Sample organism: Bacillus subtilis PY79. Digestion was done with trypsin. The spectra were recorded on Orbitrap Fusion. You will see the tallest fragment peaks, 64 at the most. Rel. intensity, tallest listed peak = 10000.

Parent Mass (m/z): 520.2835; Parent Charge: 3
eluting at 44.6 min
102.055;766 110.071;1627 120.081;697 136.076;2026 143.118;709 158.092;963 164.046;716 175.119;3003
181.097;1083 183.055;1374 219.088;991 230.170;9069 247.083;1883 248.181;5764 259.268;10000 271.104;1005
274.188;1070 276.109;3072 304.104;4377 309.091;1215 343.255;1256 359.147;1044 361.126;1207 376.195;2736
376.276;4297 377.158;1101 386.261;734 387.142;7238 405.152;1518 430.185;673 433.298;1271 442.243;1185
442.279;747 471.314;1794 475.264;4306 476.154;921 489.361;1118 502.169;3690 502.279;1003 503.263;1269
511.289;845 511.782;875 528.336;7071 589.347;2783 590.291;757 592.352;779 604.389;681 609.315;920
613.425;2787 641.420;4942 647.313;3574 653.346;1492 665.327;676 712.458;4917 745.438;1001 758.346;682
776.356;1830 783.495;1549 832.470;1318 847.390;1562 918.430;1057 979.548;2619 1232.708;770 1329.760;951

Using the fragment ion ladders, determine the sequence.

The precursor at m/z 520.2835, charge 3+, has a neutral mass of 1557.829 Da.

From the C-terminus, the y series, with water plus one proton (19.018) as its origin:
y1 175.119: +156.101 = R
y? 376.195: +201.076 = a gap that fits N + S (order open)
y? 475.264: +99.069 = V
y? 590.291: +115.027 = D
y? 647.313: +57.022 = G
y? 776.356: +129.043 = E
y? 847.390: +71.034 = A
y? 918.430: +71.040 = A
Interval from the last y ion to the full peptide (MH+): 640.41 = residues not identified by this step

b series read N-terminus first; origin at a proton (1.007):
b1 343.255: +342.248 = L/I with the terminal +229.16
b2 471.314: +128.059 = Q
b3 528.336: +57.022 = G
b4 641.420: +113.084 = L/I
b5 712.458: +71.038 = A
b6 783.495: +71.037 = A

Combined: (tmt)-LQGLAAEGDV[201.076]R. These steps give only the mass of each gap. L is written for L/I.

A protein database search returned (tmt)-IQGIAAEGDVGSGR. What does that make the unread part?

- GSG: calculated 201.075, observed 201.076
Peptide mass: 1557.831 Da (calculated).

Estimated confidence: 0.99
Labelled peaks: [(102.055, "Imm-E"), (158.092, "y1-NH3+"), (175.119, "y1+"), (230.170, "cleaved tag"), (343.255, "b1+"), (376.195, "y4+"), (471.314, "b2+"), (475.264, "y5+"), (528.336, "b3+"), (590.291, "y6+"), (613.425, "a4+"), (641.420, "b4+"), (647.313, "y7+"), (712.458, "b5+"), (758.346, "y8-H2O+"), (776.356, "y8+"), (783.495, "b6+"), (847.390, "y9+"), (918.430, "y10+")]